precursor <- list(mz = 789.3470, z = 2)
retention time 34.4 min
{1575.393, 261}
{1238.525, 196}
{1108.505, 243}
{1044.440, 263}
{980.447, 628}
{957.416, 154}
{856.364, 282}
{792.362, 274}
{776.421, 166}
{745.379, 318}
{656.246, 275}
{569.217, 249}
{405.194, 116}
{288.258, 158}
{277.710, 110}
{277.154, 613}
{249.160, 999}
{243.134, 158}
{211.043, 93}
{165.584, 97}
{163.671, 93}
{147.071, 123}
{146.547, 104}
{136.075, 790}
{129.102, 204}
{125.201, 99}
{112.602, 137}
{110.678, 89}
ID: YLEQSTSLSC(+57.02)M(+15.99)SR (confidence 99%)
Mods: carbamidomethylation on C10 and oxidation on M11
Formula: C63H104N18O25S2
Monoisotopic mass: 1576.6861 Da
Precursor error: -4.2 ppm
Bonds covered: 6 of 12
Precursor neutral mass: 1576.679 Da
Stretches of unproven order: Y1-L2, E3-Q4, S7-L8, C10-R13
Peaks accounted for: [(136.075, "imm(Y)"), (243.134, "internal-LE"), (249.160, "a2"), (277.154, "b2"), (569.217, "y4"), (656.246, "y5"), (792.362, "y7-CH4SO"), (856.364, "y7"), (957.416, "y8"), (980.447, "y9-CH4SO"), (1044.440, "y9"), (1108.505, "y10-CH4SO")]

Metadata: The biological material was derived from Schistosoma mansoni. The sample: material: esophageal fragment of adult worm; time: adult, 45 days after mouse infection. Digestion of the proteins employed trypsin. Data were collected on Q Exactive HF.